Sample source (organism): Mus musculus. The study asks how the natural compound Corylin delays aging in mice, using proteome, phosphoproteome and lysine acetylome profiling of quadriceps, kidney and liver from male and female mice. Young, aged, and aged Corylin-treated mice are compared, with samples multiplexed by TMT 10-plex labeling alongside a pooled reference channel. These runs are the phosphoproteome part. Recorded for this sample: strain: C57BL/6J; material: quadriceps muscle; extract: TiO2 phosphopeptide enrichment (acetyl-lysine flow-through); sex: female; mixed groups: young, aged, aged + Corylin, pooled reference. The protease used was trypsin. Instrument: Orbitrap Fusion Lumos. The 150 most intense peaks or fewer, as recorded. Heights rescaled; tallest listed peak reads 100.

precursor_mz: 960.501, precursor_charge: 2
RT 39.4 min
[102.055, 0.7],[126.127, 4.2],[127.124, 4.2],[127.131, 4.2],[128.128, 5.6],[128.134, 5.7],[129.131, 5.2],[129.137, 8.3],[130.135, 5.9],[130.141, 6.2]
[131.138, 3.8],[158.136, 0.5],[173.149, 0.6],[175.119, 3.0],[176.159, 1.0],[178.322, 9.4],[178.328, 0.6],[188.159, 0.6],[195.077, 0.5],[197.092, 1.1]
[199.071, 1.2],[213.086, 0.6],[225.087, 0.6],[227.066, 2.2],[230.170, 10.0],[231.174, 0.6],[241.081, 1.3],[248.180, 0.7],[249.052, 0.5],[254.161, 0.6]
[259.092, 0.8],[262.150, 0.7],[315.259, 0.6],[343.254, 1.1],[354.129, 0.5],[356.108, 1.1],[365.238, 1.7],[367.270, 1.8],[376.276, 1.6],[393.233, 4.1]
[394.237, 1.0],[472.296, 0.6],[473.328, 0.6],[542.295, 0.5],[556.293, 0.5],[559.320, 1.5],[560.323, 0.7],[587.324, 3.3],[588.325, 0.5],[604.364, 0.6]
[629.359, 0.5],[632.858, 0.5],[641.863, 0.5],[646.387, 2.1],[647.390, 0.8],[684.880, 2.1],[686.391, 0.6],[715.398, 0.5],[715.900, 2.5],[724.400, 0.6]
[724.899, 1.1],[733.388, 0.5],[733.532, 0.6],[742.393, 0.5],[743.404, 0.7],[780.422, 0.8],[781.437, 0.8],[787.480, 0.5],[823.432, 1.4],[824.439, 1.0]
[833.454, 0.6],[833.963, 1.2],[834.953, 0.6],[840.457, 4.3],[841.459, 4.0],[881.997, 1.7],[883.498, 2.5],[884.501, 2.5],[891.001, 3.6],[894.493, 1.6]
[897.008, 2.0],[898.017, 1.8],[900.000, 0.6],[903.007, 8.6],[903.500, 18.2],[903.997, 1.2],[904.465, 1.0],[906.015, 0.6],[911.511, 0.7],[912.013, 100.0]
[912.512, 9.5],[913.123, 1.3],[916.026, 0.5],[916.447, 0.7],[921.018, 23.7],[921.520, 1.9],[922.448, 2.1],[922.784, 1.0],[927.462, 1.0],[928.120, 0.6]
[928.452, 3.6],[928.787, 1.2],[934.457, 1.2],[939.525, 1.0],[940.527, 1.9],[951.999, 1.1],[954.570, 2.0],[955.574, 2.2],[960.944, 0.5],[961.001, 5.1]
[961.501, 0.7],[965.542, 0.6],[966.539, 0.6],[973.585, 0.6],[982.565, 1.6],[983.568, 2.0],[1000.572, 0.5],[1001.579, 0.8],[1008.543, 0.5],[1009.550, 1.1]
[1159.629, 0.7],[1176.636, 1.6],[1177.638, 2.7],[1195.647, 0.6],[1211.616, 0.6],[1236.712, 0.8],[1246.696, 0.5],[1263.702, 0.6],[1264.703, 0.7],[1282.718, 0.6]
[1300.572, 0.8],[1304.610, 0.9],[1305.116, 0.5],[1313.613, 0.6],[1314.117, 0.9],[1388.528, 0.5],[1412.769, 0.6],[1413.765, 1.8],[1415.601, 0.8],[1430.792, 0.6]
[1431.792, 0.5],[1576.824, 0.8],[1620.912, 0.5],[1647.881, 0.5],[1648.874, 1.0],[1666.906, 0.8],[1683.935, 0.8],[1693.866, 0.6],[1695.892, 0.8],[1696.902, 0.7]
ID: (+229.16)-YPRPAS(+79.97)VPPSPSLSR
Estimated confidence: 0.90
Mods: a TMT 6/10/11-plex tag on the N-terminus and phosphorylation on S6; Formula: C80[13C]4H136N22[15N]O26P; Intensity explained: 27%; Protein match: Glycogen [starch] synthase, muscle (Gys1, Q9Z1E4); Taxon: Mus musculus; Measured neutral mass: 1918.987 Da; Order taken from the database: P2-R3, P4-S6, P9-S10, P11-L13
Assignments: 126.127: tag reporter, 127.124: tag reporter, 127.131: tag reporter, 128.128: tag reporter, 128.134: tag reporter, 129.131: tag reporter, 129.137: tag reporter, 130.135: tag reporter, 130.141: tag reporter, 131.138: tag reporter, 175.119: y(1)+, 230.170: intact tag, 231.174: intact tag isotope, 262.150: y(2)+, 365.238: a(1)+, 393.233: b(1)+, 394.237: b(1)+ isotope, 542.295: y(5)-NH3+, 559.320: y(5)+, 560.323: y(5)+ isotope, 629.359: b(3)-NH3+, 646.387: b(3)+, 647.390: b(3)+ isotope, 715.398: y(14)-H3PO4++, 724.400: b(12)-H3PO4++, 743.404: y(7)+, 823.432: y(8)-NH3+, 824.439: y(8)-NH3+ isotope, 840.457: y(8)+, 841.459: y(8)+ isotope, 883.498: b(6)-H3PO4+, 884.501: b(6)-H3PO4+ isotope, 911.511: prec-H3PO4++, 939.525: y(9)+, 982.565: b(7)-H3PO4+, 1008.543: y(10)-H3PO4+, 1176.636: y(12)-H3PO4+, 1263.702: b(10)-H3PO4+, 1264.703: b(10)-H3PO4+ isotope